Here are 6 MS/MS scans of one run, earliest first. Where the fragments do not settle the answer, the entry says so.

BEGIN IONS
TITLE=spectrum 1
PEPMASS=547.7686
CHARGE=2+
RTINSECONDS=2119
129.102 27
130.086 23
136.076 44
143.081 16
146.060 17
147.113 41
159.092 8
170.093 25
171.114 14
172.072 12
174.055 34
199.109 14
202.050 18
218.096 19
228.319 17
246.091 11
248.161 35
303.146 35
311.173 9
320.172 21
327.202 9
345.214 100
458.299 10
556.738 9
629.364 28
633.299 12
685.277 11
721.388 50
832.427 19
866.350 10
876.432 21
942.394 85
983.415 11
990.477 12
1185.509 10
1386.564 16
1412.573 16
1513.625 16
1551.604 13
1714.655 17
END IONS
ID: NMQPVNYTK, very high, 98%
Bond coverage: 4 of 8
Protein: Class B acid phosphatase (aphA, A0AAX2J241)
Organism: Kingella kingae
Fragment ions: 721.388 = y6; 136.076 = imm. Y; 147.113 = y1; 248.161 = y2; 129.102 = y1-18; 130.086 = y1-17; 218.096 = a2; 832.427 = y7-17; 246.091 = b2; 311.173 = PVN internal

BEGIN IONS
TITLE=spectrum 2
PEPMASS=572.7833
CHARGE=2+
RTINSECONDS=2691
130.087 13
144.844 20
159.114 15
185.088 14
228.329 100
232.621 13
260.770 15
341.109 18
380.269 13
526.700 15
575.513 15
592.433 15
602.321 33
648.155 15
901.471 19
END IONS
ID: ENDALEAVQR, low, 60%
Fragment ions: 602.321 = y5; 901.471 = y8; 341.109 = b3-18

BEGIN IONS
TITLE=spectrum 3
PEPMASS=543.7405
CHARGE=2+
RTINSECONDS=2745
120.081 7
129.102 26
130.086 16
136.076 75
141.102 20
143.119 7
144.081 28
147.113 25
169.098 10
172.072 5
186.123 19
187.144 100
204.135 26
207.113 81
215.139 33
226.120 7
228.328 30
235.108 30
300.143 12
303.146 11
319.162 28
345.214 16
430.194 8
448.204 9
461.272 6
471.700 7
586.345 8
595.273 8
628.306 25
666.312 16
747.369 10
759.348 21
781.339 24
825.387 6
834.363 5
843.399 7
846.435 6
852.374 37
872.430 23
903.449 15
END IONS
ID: AYADAFEDGK, very high, 99%
Bond coverage: 8 of 9
Fragment ions: 207.113 = a2; 136.076 = imm. Y; 852.374 = y8; 235.108 = b2; 319.162 = y3; 204.135 = y2; 129.102 = y1-18; 147.113 = y1; 781.339 = y7; 186.123 = y2-18; 666.312 = y6; 130.086 = y1-17; 448.204 = y4; 595.273 = y5; 430.194 = y4-18; 120.081 = imm. F; 834.363 = y8-18

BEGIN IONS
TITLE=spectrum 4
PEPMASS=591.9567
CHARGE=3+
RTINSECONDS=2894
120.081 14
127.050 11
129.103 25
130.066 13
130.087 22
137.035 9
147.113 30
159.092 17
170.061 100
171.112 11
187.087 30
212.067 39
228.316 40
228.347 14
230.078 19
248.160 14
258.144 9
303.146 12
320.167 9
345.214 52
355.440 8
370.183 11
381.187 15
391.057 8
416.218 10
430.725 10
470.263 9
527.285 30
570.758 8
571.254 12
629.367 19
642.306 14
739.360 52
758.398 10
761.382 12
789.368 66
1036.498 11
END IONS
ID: AADSHLGHVFPDGPPEK, high, 90%
Bond coverage: 6 of 16
Protein: Multifunctional fusion protein (msrAB, A0AAX2IZY8)
Organism: Kingella kingae
Fragment ions: 789.368 = b8; 739.360 = y7; 527.285 = y5; 147.113 = y1; 129.103 = y1-18; 130.087 = y1-17; 120.081 = imm. F; 642.306 = y6; 130.066 = y2-17(2+); 370.183 = y7(2+); 470.263 = y4; 258.144 = y2-18

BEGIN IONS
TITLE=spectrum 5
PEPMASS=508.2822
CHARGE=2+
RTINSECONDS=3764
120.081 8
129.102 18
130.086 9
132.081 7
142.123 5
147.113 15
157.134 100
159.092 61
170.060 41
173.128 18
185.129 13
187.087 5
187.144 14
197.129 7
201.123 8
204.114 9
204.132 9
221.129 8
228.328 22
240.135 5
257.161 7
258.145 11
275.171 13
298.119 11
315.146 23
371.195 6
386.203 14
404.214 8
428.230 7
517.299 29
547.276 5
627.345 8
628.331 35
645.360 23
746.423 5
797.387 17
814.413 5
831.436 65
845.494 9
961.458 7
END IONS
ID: AIWQLEQK, very high, 99%
Bond coverage: 6 of 7
Protein: Porin (porB_2, A0AAX2J0L4)
Organism: Kingella kingae
Fragment ions: 157.134 = a2; 831.436 = y6; 159.092 = imm. W; 628.331 = y5-17; 517.299 = y4; 315.146 = WQ internal; 645.360 = y5; 129.102 = y1-18; 147.113 = y1; 386.203 = y3-18; 275.171 = y2; 185.129 = b2; 258.145 = y2-17; 130.086 = y1-17; 627.345 = y5-18; 404.214 = y3; 257.161 = y2-18; 428.230 = IWQ internal; 371.195 = QLE internal; 814.413 = y6-17

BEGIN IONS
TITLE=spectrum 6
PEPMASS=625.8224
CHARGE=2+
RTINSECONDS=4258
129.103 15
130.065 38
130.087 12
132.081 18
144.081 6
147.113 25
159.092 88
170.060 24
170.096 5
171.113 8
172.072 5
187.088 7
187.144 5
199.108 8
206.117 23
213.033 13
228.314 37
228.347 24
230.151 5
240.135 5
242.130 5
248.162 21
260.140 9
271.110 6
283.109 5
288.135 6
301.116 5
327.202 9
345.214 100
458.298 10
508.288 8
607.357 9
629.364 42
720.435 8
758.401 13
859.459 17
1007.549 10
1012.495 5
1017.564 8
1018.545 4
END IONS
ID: ENGTEIVSFVR, high, 90%
Bond coverage: 5 of 10
Protein: Elongation factor Ts (tsf, A0AAX2J2T0)
Organism: Kingella kingae
Fragment ions: 1007.549 = y9; 607.357 = y5; 508.288 = y4; 720.435 = y6; 301.116 = b3; 283.109 = b3-18

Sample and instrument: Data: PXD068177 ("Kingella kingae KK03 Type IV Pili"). Organism of origin: Kingella kingae PYKK081. Proteomic identification of proteins in purified type IV pili from wild-type Kingella kingae strain KK03, used to find the minor pilins that make up the pilus. A single pilus preparation was analysed; the rest of the study used genetics, adherence, motility and transformation assays. Pili sheared from plate-grown bacteria, ultracentrifuged and ammonium sulfate precipitated; PreOmics iST in-solution LysC/trypsin digestion; nano UPLC on Orbitrap Exploris 480, data-dependent acquisition; MaxQuant search. Recorded for this sample: strain: KK03; genotype: wild type; material: purified type IV pili; medium: chocolate agar. Enzymatic digestion was performed using trypsin. The mass spectrometer used for acquisition was Orbitrap Exploris 480.